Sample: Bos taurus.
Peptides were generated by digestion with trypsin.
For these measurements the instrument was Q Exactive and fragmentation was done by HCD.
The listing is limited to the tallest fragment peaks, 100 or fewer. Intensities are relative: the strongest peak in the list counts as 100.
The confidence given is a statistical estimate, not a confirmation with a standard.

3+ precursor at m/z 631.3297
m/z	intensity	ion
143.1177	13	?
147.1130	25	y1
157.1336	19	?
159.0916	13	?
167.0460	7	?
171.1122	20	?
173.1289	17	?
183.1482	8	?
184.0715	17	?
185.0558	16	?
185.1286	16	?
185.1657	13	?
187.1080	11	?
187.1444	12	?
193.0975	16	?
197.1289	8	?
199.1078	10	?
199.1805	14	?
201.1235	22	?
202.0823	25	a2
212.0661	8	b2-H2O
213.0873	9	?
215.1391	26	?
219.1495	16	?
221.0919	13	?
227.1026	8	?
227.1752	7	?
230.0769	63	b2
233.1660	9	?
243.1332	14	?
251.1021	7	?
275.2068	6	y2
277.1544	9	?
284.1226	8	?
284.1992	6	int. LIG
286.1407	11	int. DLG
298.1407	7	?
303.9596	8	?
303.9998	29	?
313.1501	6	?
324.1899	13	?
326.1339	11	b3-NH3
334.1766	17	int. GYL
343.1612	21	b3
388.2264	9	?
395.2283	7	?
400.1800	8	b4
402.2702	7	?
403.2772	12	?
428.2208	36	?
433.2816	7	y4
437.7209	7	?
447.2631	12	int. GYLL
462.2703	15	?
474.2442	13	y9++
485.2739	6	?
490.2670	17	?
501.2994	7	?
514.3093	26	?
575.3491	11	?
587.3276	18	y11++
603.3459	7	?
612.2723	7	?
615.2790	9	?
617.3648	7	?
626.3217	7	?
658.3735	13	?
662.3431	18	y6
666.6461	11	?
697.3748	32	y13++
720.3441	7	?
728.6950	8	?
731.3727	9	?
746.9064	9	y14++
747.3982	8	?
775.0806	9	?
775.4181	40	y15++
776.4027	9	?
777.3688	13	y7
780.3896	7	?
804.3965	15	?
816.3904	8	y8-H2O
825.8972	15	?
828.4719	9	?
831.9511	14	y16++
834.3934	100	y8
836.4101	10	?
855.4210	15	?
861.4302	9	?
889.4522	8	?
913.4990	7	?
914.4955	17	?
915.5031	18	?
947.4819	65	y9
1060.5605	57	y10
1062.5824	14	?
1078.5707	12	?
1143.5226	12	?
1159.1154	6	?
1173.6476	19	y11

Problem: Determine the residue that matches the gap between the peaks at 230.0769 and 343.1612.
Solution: Measured gap 113.0843 versus residue mass 113.0841: a match to leucine or isoleucine (L/I).

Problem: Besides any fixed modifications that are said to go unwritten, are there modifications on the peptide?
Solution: No, nothing to report.

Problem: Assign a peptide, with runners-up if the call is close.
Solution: NDLGVGYLLIGDNDSAKK
Confidence: 99%

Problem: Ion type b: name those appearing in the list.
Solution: b2, b3 and b4.